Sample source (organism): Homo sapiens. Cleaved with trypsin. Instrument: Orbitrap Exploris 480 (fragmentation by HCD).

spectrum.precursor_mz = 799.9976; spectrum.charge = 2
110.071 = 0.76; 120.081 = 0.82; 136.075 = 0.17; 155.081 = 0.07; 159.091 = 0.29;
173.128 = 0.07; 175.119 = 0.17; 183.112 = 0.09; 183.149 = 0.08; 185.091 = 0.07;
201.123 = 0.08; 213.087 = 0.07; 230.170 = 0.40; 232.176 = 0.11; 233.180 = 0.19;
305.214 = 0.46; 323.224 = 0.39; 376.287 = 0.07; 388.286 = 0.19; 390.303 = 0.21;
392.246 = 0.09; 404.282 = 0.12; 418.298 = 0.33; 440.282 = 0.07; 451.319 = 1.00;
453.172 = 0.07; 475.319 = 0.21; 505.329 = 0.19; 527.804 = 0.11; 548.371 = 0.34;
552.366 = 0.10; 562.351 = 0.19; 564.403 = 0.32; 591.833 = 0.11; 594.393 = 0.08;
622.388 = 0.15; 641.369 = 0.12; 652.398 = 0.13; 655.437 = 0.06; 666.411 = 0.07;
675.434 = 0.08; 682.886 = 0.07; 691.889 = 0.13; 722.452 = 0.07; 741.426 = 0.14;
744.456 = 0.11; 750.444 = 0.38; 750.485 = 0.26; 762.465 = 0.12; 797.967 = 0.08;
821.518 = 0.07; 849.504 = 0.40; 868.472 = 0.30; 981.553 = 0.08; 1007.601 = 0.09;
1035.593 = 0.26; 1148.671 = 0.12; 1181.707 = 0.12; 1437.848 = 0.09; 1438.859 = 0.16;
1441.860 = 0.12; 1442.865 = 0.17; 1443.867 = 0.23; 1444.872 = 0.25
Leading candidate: [TMTpro]-LGFQVWLK[TMTpro] (secure, 99%)
PTMs: a TMTpro tag on the N-terminus and a TMTpro tag on K8; Share of listed intensity explained: 41%; From protein: Transgelin (TAGLN, Q01995); Residues: 50-57; Observed mass: 1597.981 Da; Order not fixed by the main ion series: none
Fragment matches: y1 = 451.319, y2 = 564.403, y3 = 750.485, y7 = 1181.707, b1 = 418.298, b2 = 475.319, b3 = 622.388, b4 = 750.444, b6 = 1035.593, b7 = 1148.671, a1 = 390.303, a3 = 594.393, a4 = 722.452, a6 = 1007.601, F immonium = 120.081, W immonium = 159.091, cleaved tag = 305.214